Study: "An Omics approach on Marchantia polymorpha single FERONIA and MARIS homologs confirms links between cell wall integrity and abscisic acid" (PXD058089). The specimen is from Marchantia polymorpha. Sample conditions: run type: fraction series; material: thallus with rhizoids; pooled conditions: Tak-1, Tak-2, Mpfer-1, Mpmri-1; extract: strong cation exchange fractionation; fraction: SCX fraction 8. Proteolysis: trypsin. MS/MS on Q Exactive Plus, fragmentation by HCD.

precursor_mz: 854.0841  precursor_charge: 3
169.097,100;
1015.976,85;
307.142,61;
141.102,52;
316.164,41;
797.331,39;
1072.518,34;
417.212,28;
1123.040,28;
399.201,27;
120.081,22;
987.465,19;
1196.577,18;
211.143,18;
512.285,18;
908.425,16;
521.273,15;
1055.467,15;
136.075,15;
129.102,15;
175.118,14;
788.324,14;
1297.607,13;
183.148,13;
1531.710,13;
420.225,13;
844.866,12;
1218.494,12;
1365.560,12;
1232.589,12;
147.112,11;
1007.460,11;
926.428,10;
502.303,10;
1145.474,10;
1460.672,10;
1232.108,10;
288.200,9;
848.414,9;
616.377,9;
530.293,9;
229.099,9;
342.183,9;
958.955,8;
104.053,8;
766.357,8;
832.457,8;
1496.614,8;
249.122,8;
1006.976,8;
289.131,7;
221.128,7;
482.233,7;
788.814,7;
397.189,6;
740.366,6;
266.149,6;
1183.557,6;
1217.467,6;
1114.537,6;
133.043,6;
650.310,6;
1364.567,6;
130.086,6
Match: PAFTLGGTGGGIAYNKEEFETIC[+57.0215]K
Assignment confidence: very high
Molecular formula: C114H174N28O37S
Theoretical neutral mass: 2559.2315 Da
Precursor error: -0.4 ppm
Intensity explained: 72%
Backbone bonds with an ion: 18 of 23
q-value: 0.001
Precursor neutral mass: 2559.230 Da
Order not shown by the fragments: P1-A2, G9-I12, E18-F19
Peak annotations:
  120.081 F immonium
  129.102 y1-18
  130.086 y1-17
  133.043 C(cam) immonium
  136.075 Y immonium
  141.102 a2
  147.112 y1
  169.097 b2
  221.128 FT-28 internal
  249.122 FT internal
  289.131 y2-18
  307.142 y2
  316.164 b3
  417.212 b4
  420.225 y3
  502.303 a5
  512.285 b5-18
  521.273 y4
  530.293 b5
  650.310 y5
  766.357 y12(2+)
  848.414 parent-17(3+)
  908.425 y16(2+)
  926.428 y7
  958.955 y17(2+)
  987.465 y18(2+)
  1006.976 y19-18(2+)
  1007.460 y19-17(2+)
  1015.976 y19(2+)
  1055.467 y8
  1072.518 y20(2+)
  1114.537 y21-17(2+)
  1123.040 y21(2+)
  1183.557 y9
  1196.577 y22(2+)
  1297.607 y10
  1460.672 y11
  1531.710 y12